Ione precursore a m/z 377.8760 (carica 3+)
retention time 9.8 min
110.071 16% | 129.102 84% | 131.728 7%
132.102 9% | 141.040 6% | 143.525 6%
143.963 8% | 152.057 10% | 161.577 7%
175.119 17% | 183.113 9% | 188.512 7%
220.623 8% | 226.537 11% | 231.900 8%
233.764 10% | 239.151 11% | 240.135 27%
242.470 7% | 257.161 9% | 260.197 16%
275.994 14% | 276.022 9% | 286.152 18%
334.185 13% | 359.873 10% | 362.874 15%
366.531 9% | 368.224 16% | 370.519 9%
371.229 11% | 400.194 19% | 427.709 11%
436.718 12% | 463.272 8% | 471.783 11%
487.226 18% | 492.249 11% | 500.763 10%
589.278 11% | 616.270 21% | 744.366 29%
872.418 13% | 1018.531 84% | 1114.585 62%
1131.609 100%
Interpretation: RENSEKQKL
P(correct): 99%
Precursor mass error: +1.6 ppm | Share of listed intensity explained: 36% | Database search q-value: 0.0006 | Species: Homo sapiens
Interpreted peaks:
132.102  y1
260.197  y2
286.152  b2
400.194  b3
487.226  b4
616.270  b5
744.366  b6
872.418  b7
436.718  b7^2+
500.763  b8^2+
371.229  y3-NH3
427.709  b7-H2O^2+
492.249  b8-NH3^2+
1131.609  precursor

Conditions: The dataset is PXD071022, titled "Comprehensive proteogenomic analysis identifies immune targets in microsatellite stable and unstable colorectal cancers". This sample is of Homo sapiens origin. Conditions of this sample: material: primary tumor tissue (colon); clinical group: colorectal adenocarcinoma; extract: HLA class I peptides (W6/32 immunoprecipitation). The analysis was done without digesting the sample with a protease. Spectra were acquired on Orbitrap Ascend.